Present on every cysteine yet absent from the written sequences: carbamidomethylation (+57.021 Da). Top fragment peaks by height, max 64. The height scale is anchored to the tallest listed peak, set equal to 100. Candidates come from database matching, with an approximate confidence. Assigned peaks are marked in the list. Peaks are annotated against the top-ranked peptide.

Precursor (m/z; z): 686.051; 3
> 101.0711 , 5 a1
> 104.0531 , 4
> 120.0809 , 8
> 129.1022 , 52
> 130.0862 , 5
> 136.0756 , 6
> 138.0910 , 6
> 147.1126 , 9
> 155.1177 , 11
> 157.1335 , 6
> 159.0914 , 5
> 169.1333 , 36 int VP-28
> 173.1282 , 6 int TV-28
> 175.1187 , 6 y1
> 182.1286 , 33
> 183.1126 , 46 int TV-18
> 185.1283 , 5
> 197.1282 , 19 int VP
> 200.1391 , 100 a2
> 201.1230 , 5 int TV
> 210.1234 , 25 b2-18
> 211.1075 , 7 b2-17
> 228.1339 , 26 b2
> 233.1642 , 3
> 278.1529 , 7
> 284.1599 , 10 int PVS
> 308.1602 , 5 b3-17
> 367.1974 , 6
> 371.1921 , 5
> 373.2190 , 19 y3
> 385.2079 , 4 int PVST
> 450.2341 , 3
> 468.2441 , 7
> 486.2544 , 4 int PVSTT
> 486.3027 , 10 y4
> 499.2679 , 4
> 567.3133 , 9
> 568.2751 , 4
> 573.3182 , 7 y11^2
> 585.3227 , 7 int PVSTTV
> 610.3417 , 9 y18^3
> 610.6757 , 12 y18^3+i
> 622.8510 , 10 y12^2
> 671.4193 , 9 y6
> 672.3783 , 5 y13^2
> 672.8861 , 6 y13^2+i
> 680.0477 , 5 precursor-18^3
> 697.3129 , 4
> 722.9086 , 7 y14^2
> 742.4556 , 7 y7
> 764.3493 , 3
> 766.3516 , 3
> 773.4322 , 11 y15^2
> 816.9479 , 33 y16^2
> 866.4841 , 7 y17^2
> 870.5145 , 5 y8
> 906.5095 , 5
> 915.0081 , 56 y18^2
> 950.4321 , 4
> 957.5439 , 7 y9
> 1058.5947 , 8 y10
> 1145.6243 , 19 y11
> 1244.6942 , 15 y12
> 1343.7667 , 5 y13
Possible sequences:
1. QVPVSTTVVSTSQAGKLPTR - near certain, 99%
Formula: C88H154N26O30 | Monoisotopic mass: 2055.1324 Da | Explained intensity: 73%

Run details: The analysed material came from Homo sapiens. The sample: method: strong cation exchange fractionation; extract: strong cation exchange peptide fraction; fraction: SCX fraction 5. The peptides result from digestion with trypsin. Fragmentation was done with HCD.